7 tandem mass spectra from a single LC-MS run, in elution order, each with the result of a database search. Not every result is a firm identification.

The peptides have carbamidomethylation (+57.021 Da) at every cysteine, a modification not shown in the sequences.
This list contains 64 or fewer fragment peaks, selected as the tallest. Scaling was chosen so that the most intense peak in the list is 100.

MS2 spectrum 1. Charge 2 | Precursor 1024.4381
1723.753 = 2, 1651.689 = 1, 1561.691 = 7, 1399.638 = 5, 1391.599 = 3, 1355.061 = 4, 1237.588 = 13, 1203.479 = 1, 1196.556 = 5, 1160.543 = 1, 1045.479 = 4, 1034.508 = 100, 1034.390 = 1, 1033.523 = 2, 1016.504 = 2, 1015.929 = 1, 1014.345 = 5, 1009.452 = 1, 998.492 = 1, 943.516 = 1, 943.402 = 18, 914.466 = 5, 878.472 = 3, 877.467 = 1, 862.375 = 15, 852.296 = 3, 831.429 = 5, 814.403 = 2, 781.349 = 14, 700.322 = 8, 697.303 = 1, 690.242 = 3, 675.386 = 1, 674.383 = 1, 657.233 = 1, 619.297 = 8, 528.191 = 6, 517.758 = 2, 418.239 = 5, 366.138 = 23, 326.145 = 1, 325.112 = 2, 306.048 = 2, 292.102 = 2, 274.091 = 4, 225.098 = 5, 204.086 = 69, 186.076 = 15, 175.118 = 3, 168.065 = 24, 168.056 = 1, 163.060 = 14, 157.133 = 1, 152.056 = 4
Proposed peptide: SHTAGSSCNTPASCQQQAR, probability 60%; alternatively another sequence or form, probability 40%
Identified fragments:
1723.753 = 2 ?, 1651.689 = 1 y15+, 1561.691 = 7 ?, 1399.638 = 5 ?, 1391.599 = 3 ?, 1355.061 = 4 ?, 1237.588 = 13 ?, 1203.479 = 1 ?, 1196.556 = 5 ?, 1160.543 = 1 ?, 1045.479 = 4 y9+, 1034.508 = 100 ?, 1034.390 = 1 ?, 1033.523 = 2 ?, 1016.504 = 2 ?, 1015.929 = 1 parent-NH3++, 1014.345 = 5 ?, 1009.452 = 1 ?, 998.492 = 1 ?, 943.516 = 1 ?, 943.402 = 18 ?, 914.466 = 5 ?, 878.472 = 3 ?, 877.467 = 1 ?, 862.375 = 15 ?, 852.296 = 3 ?, 831.429 = 5 ?, 814.403 = 2 ?, 781.349 = 14 ?, 700.322 = 8 ?, 697.303 = 1 ?, 690.242 = 3 ?, 675.386 = 1 ?, 674.383 = 1 ?, 657.233 = 1 ?, 619.297 = 8 ?, 528.191 = 6 ?, 517.758 = 2 ?, 418.239 = 5 ?, 366.138 = 23 ?, 326.145 = 1 b3+, 325.112 = 2 ?, 306.048 = 2 ?, 292.102 = 2 ?, 274.091 = 4 ?, 225.098 = 5 b2+, 204.086 = 69 ?, 186.076 = 15 ?, 175.118 = 3 y1+, 168.065 = 24 ?, 168.056 = 1 ?, 163.060 = 14 ?, 157.133 = 1 ?, 152.056 = 4 ?

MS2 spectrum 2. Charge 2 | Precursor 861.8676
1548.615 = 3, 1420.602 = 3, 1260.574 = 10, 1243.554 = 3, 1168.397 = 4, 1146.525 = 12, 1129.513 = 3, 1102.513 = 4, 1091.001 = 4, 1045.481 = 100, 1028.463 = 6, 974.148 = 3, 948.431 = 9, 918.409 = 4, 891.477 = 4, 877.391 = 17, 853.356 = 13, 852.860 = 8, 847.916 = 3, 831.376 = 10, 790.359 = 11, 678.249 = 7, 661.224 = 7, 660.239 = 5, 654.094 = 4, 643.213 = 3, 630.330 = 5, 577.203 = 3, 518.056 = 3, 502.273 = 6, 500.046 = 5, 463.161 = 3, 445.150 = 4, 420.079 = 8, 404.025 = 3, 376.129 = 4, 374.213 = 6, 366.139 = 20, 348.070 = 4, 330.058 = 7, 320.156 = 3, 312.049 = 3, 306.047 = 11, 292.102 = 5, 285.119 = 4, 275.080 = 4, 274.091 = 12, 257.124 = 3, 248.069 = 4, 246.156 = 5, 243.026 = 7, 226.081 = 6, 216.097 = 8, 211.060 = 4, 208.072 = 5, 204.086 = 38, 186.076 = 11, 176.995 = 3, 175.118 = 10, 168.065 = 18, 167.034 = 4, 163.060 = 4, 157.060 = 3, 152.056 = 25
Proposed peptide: AGSSCNTPASCQQQAR, probability 99%
Mass error: -0.2 ppm | Bond coverage: 13 of 15 | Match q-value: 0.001 | Stretches of unproven order: A1-S3
Identified fragments:
1548.615 = 3 b15+, 1420.602 = 3 y12+, 1260.574 = 10 y11+, 1243.554 = 3 y11-NH3+, 1168.397 = 4 ?, 1146.525 = 12 y10+, 1129.513 = 3 y10-NH3+, 1102.513 = 4 ?, 1091.001 = 4 ?, 1045.481 = 100 y9+, 1028.463 = 6 y9-NH3+, 974.148 = 3 ?, 948.431 = 9 y8+, 918.409 = 4 ?, 891.477 = 4 ?, 877.391 = 17 y7+, 853.356 = 13 parent-NH3++, 852.860 = 8 parent-H2O++, 847.916 = 3 ?, 831.376 = 10 ?, 790.359 = 11 y6+, 678.249 = 7 b7+, 661.224 = 7 b7-NH3+, 660.239 = 5 b7-H2O+, 654.094 = 4 ?, 643.213 = 3 ?, 630.330 = 5 y5+, 577.203 = 3 b6+, 518.056 = 3 ?, 502.273 = 6 y4+, 500.046 = 5 ?, 463.161 = 3 b5+, 445.150 = 4 b5-H2O+, 420.079 = 8 ?, 404.025 = 3 ?, 376.129 = 4 int(CNT), 374.213 = 6 y3+, 366.139 = 20 ?, 348.070 = 4 ?, 330.058 = 7 ?, 320.156 = 3 ?, 312.049 = 3 ?, 306.047 = 11 ?, 292.102 = 5 ?, 285.119 = 4 b4-H2O+, 275.080 = 4 int(CN), 274.091 = 12 ?, 257.124 = 3 int(QQ), 248.069 = 4 int(SC), 246.156 = 5 y2+, 243.026 = 7 ?, 226.081 = 6 ?, 216.097 = 8 b3+, 211.060 = 4 ?, 208.072 = 5 ?, 204.086 = 38 ?, 186.076 = 11 ?, 176.995 = 3 ?, 175.118 = 10 y1+, 168.065 = 18 ?, 167.034 = 4 ?, 163.060 = 4 ?, 157.060 = 3 ?, 152.056 = 25 ?

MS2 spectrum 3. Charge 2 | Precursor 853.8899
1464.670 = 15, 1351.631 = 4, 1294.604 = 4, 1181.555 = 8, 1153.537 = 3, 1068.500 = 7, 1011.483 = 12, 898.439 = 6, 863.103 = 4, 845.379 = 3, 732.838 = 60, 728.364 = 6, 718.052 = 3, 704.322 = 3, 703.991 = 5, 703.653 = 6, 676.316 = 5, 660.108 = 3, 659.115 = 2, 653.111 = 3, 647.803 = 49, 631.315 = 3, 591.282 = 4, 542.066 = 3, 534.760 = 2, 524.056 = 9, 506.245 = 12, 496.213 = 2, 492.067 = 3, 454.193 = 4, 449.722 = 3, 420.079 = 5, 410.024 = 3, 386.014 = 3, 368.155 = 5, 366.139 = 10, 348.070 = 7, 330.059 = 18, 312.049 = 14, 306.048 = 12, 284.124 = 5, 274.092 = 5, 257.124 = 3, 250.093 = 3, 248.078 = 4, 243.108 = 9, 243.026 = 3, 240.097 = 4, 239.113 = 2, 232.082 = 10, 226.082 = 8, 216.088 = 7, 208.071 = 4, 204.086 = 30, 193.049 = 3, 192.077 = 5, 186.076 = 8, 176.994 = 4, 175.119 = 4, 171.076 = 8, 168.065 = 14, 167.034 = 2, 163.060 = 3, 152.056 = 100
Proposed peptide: NQP[Oxidation]GP[Oxidation]P[Oxidation]GP[Oxidation]P[Oxidation]GPP[Oxidation]GSAGAR, probability 75%; alternatively another sequence or form, probability 25%
Identified fragments:
1464.670 = 15 y16+, 1351.631 = 4 y15+, 1294.604 = 4 y14+, 1181.555 = 8 y13+, 1153.537 = 3 ?, 1068.500 = 7 y12+, 1011.483 = 12 y11+, 898.439 = 6 y10+, 863.103 = 4 ?, 845.379 = 3 parent-NH3++, 732.838 = 60 y16++, 728.364 = 6 y8+, 718.052 = 3 ?, 704.322 = 3 ?, 703.991 = 5 ?, 703.653 = 6 ?, 676.316 = 5 y15++, 660.108 = 3 ?, 659.115 = 2 ?, 653.111 = 3 ?, 647.803 = 49 y14++, 631.315 = 3 y7+, 591.282 = 4 y13++, 542.066 = 3 ?, 534.760 = 2 y12++, 524.056 = 9 ?, 506.245 = 12 y11++, 496.213 = 2 ?, 492.067 = 3 ?, 454.193 = 4 int(P[Oxidation]GP[Oxidation]P[Oxidation]G), 449.722 = 3 y10++, 420.079 = 5 ?, 410.024 = 3 ?, 386.014 = 3 ?, 368.155 = 5 ?, 366.139 = 10 ?, 348.070 = 7 ?, 330.059 = 18 ?, 312.049 = 14 ?, 306.048 = 12 ?, 284.124 = 5 int(P[Oxidation]GP[Oxidation]), 274.092 = 5 ?, 257.124 = 3 ?, 250.093 = 3 ?, 248.078 = 4 ?, 243.108 = 9 b2+, 243.026 = 3 ?, 240.097 = 4 ?, 239.113 = 2 ?, 232.082 = 10 ?, 226.082 = 8 b2-NH3+, 216.088 = 7 ?, 208.071 = 4 ?, 204.086 = 30 ?, 193.049 = 3 ?, 192.077 = 5 ?, 186.076 = 8 ?, 176.994 = 4 ?, 175.119 = 4 y1+, 171.076 = 8 ?, 168.065 = 14 ?, 167.034 = 2 ?, 163.060 = 3 ?, 152.056 = 100 ?

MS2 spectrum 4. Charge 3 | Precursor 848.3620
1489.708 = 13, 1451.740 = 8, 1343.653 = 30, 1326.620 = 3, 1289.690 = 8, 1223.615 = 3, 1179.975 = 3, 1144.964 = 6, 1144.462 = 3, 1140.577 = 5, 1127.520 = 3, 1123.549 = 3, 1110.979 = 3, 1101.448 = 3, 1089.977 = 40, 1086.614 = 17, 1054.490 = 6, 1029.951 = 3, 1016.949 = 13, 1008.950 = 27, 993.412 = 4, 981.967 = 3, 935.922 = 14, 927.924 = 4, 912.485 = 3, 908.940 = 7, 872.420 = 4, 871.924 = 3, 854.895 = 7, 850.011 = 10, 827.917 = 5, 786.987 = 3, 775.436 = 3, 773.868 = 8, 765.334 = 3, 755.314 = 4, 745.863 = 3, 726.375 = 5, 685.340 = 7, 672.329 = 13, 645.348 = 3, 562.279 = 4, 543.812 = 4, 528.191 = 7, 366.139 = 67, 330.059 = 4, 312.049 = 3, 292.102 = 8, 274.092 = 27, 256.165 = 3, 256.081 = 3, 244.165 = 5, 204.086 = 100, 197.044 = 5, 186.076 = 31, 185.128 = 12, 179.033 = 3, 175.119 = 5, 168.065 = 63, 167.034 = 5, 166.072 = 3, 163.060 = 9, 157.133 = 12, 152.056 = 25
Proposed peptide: no reliable match

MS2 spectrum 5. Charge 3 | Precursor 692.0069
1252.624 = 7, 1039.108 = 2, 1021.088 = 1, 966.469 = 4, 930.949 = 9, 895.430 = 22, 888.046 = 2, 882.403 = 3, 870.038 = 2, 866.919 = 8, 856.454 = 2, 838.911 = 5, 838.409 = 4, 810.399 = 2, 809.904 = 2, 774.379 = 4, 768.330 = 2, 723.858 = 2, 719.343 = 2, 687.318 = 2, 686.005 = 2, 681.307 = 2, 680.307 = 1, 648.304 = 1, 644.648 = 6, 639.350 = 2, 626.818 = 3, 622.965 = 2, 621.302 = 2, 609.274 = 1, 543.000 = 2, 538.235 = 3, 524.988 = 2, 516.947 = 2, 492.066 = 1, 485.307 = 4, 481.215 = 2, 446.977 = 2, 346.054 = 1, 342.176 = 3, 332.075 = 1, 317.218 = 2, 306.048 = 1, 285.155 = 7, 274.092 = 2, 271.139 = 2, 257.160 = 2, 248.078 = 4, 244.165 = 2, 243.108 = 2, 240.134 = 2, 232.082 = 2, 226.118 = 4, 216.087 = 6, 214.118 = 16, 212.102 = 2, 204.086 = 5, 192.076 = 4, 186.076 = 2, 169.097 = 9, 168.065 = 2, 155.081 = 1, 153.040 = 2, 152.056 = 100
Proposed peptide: AAAAGGGATGHPGGGQGAENPAGLK, probability 99%
Mass error: +0.0 ppm | Bond coverage: 12 of 24 | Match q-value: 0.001 | Stretches of unproven order: G10-H11, P12-Q16, G17-N20, P21-A22, G23-K25
Identified fragments:
1252.624 = 7 y14+, 1039.108 = 2 ?, 1021.088 = 1 ?, 966.469 = 4 y23++, 930.949 = 9 y22++, 895.430 = 22 y21++, 888.046 = 2 ?, 882.403 = 3 ?, 870.038 = 2 ?, 866.919 = 8 y20++, 856.454 = 2 y9+, 838.911 = 5 y19++ iso1, 838.409 = 4 y19++, 810.399 = 2 y18++ iso1, 809.904 = 2 y18++, 774.379 = 4 y17++, 768.330 = 2 ?, 723.858 = 2 y16++, 719.343 = 2 ?, 687.318 = 2 ?, 686.005 = 2 parent-H2O+++, 681.307 = 2 ?, 680.307 = 1 ?, 648.304 = 1 ?, 644.648 = 6 y23+++, 639.350 = 2 ?, 626.818 = 3 y14++, 622.965 = 2 ?, 621.302 = 2 ?, 609.274 = 1 ?, 543.000 = 2 ?, 538.235 = 3 ?, 524.988 = 2 ?, 516.947 = 2 ?, 492.066 = 1 ?, 485.307 = 4 y5+, 481.215 = 2 ?, 446.977 = 2 ?, 346.054 = 1 ?, 342.176 = 3 b5+, 332.075 = 1 ?, 317.218 = 2 y3+, 306.048 = 1 ?, 285.155 = 7 b4+, 274.092 = 2 ?, 271.139 = 2 int(AAAG), 257.160 = 2 a4+, 248.078 = 4 ?, 244.165 = 2 ?, 243.108 = 2 int(GGQ), 240.134 = 2 ?, 232.082 = 2 ?, 226.118 = 4 int(PAG), 216.087 = 6 ?, 214.118 = 16 b3+, 212.102 = 2 int(PGG), 204.086 = 5 ?, 192.076 = 4 ?, 186.076 = 2 ?, 169.097 = 9 ?, 168.065 = 2 ?, 155.081 = 1 ?, 153.040 = 2 ?, 152.056 = 100 ?

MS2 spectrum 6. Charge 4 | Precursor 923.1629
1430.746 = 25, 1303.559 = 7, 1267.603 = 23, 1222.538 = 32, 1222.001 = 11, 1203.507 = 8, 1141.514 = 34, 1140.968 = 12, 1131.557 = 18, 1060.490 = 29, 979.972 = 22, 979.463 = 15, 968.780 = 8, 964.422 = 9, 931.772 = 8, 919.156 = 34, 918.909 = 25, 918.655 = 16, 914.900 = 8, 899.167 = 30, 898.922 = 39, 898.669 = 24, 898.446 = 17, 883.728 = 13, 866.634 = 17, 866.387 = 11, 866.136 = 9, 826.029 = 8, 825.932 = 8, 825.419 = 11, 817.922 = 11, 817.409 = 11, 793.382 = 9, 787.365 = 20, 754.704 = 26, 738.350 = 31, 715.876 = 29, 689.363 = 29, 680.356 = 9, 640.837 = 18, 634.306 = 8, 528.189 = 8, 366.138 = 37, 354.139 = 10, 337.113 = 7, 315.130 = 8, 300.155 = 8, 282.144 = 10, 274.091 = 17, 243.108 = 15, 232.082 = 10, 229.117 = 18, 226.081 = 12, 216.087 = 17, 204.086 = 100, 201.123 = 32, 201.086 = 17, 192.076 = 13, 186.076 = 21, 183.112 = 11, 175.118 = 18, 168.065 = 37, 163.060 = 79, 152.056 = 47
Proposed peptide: EVAENQQNQSSDPEEEKGSQPPPAAESQSS[Phospho]LRR, probability 30%; alternatively EVAENQQNQSSDPEEEKGSQPPPAAESQS[Phospho]SLRR, probability 30%; alternatively EVAENQQNQSSDPEEEKGSQPPPAAES[Phospho]QSSLRR, probability 25%; alternatively another sequence or form, probability 15%
The site of the modification is ambiguous.
Identified fragments for the first candidate:
1430.746 = 25 ?, 1303.559 = 7 ?, 1267.603 = 23 ?, 1222.538 = 32 ?, 1222.001 = 11 ?, 1203.507 = 8 ?, 1141.514 = 34 ?, 1140.968 = 12 ?, 1131.557 = 18 y21-H3PO4++, 1060.490 = 29 ?, 979.972 = 22 ?, 979.463 = 15 ?, 968.780 = 8 ?, 964.422 = 9 y26+++, 931.772 = 8 ?, 919.156 = 34 parent-NH3++++ iso1, 918.909 = 25 parent-NH3++++, 918.655 = 16 parent-H2O++++, 914.900 = 8 ?, 899.167 = 30 parent-H3PO4++++ iso2, 898.922 = 39 parent-H3PO4++++ iso1, 898.669 = 24 parent-H3PO4++++, 898.446 = 17 ?, 883.728 = 13 y24+++, 866.634 = 17 y31++++ iso2, 866.387 = 11 y31++++ iso1, 866.136 = 9 y31++++, 826.029 = 8 ?, 825.932 = 8 ?, 825.419 = 11 y16-H3PO4++, 817.922 = 11 ?, 817.409 = 11 ?, 793.382 = 9 y14-H2O++, 787.365 = 20 y21+++, 754.704 = 26 ?, 738.350 = 31 y13++, 715.876 = 29 ?, 689.363 = 29 y13-H3PO4++, 680.356 = 9 ?, 640.837 = 18 y12-H3PO4++, 634.306 = 8 ?, 528.189 = 8 ?, 366.138 = 37 ?, 354.139 = 10 ?, 337.113 = 7 ?, 315.130 = 8 int(AEN), 300.155 = 8 b3+, 282.144 = 10 b3-H2O+, 274.091 = 17 ?, 243.108 = 15 ?, 232.082 = 10 ?, 229.117 = 18 b2+, 226.081 = 12 ?, 216.087 = 17 ?, 204.086 = 100 ?, 201.123 = 32 a2+, 201.086 = 17 ?, 192.076 = 13 ?, 186.076 = 21 ?, 183.112 = 11 ?, 175.118 = 18 y1+, 168.065 = 37 ?, 163.060 = 79 ?, 152.056 = 47 ?

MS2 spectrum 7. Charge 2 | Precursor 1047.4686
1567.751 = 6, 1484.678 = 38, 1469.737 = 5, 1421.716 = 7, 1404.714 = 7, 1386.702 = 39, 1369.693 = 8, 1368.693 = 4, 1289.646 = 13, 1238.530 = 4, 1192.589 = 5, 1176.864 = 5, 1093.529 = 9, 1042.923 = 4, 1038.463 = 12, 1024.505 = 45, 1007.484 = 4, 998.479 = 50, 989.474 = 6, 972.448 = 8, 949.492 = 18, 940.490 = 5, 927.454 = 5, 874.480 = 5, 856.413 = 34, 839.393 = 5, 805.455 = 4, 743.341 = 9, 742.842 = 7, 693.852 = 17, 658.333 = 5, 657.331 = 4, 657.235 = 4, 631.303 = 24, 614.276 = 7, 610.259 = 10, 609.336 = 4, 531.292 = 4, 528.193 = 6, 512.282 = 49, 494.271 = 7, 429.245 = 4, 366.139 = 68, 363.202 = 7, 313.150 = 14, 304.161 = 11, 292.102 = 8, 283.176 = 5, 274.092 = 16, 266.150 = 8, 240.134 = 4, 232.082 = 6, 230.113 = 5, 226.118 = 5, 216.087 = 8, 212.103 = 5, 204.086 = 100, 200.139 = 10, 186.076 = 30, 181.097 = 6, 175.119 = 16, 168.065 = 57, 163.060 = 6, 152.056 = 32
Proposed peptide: AKTQT[Phospho]PPVS[Phospho]PAPQPTEER, probability 90%; alternatively AKT[Phospho]QTPPVS[Phospho]PAPQPTEER, probability 5%
The site of the modification is ambiguous.
Mass error: -0.2 ppm | Bond coverage: 9 of 17 | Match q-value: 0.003 | Stretches of unproven order: A1-K2, T3-Q4, P6-S9, P12-Q13, P14-E16
Identified fragments for the first candidate:
1567.751 = 6 ?, 1484.678 = 38 y13+, 1469.737 = 5 ?, 1421.716 = 7 ?, 1404.714 = 7 ?, 1386.702 = 39 y13-H3PO4+, 1369.693 = 8 ?, 1368.693 = 4 ?, 1289.646 = 13 y12-H3PO4+, 1238.530 = 4 b11+, 1192.589 = 5 y11-H3PO4+, 1176.864 = 5 ?, 1093.529 = 9 y10-H3PO4+, 1042.923 = 4 ?, 1038.463 = 12 parent-H2O++, 1024.505 = 45 y9+, 1007.484 = 4 y9-NH3+, 998.479 = 50 parent-H3PO4++, 989.474 = 6 ?, 972.448 = 8 b9-H3PO4+, 949.492 = 18 ?, 940.490 = 5 ?, 927.454 = 5 y8+, 874.480 = 5 ?, 856.413 = 34 y7+, 839.393 = 5 y7-NH3+, 805.455 = 4 b8-H3PO4+, 743.341 = 9 y13++ iso1, 742.842 = 7 y13++, 693.852 = 17 y13-H3PO4++, 658.333 = 5 ?, 657.331 = 4 ?, 657.235 = 4 ?, 631.303 = 24 y5+, 614.276 = 7 y5-NH3+, 610.259 = 10 b5+, 609.336 = 4 b6-H3PO4+, 531.292 = 4 ?, 528.193 = 6 ?, 512.282 = 49 b5-H3PO4+, 494.271 = 7 ?, 429.245 = 4 b4+, 366.139 = 68 ?, 363.202 = 7 ?, 313.150 = 14 ?, 304.161 = 11 y2+, 292.102 = 8 ?, 283.176 = 5 b3-H2O+, 274.092 = 16 ?, 266.150 = 8 int(PAP), 240.134 = 4 ?, 232.082 = 6 ?, 230.113 = 5 int(TQ), 226.118 = 5 int(PQ), 216.087 = 8 ?, 212.103 = 5 int(TQ-H2O), 204.086 = 100 ?, 200.139 = 10 b2+, 186.076 = 30 ?, 181.097 = 6 ?, 175.119 = 16 y1+, 168.065 = 57 ?, 163.060 = 6 ?, 152.056 = 32 ?

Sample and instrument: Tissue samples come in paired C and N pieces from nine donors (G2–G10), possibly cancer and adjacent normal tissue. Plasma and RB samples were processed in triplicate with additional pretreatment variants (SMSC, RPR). Proteins digested either in solution (ISD) or by protein aggregation capture (PAC); optional plasma pretreatments coded SMSC and RPR; LC-MS/MS proteomics. Peptides were produced with trypsin as the protease. Tandem mass spectra were obtained by HCD.